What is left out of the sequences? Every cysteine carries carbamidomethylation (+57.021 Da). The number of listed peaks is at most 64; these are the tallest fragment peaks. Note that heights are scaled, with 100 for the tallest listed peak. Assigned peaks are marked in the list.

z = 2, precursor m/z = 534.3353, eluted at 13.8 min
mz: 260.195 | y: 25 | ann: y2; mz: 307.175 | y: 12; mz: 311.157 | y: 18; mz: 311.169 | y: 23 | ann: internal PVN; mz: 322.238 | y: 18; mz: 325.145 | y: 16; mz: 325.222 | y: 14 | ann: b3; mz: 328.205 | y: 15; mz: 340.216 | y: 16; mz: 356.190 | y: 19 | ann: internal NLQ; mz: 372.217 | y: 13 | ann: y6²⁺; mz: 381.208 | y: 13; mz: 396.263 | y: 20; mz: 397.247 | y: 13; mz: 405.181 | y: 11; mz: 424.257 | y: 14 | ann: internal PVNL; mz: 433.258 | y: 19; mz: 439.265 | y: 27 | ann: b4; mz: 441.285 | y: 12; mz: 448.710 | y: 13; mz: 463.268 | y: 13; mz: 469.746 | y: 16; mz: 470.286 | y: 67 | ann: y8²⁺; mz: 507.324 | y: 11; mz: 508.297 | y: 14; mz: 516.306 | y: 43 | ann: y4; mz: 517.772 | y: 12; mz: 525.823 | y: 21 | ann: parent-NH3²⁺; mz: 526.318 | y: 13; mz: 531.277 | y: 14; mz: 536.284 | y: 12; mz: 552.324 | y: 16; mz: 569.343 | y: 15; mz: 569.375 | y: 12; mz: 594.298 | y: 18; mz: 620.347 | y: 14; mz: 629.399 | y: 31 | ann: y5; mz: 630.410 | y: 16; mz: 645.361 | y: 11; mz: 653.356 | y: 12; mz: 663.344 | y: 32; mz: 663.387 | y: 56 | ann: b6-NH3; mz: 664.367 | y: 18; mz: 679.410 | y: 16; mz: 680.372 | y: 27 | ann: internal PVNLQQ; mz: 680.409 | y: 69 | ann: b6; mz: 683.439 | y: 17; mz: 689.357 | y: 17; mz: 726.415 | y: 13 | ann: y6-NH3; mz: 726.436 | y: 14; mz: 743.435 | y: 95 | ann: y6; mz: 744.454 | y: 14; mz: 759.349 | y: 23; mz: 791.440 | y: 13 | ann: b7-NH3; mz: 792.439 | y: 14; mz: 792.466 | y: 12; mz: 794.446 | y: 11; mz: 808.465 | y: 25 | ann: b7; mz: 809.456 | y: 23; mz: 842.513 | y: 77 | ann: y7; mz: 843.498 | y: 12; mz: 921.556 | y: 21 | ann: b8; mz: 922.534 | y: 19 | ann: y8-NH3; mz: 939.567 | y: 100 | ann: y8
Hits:
#1 KPVNLQQLK | near certain
Mods: none; Formula: C48H86N14O13; Monoisotopic mass: 1066.6499 Da; Precursor error: +5.8 ppm; Bond coverage: 8 of 8; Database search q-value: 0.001; Measured neutral mass: 1066.656 Da; Peptide ends: one end was not made by the enzyme

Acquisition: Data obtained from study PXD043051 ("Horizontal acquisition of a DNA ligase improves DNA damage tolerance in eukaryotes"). The biological source of the sample is Adineta vaga. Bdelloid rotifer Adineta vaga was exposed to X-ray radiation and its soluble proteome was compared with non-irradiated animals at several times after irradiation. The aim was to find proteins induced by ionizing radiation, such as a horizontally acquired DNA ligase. Conditions of this sample: material: whole animal soluble protein extract. Cleavage enzyme: trypsin. Instrument used: timsTOF Pro.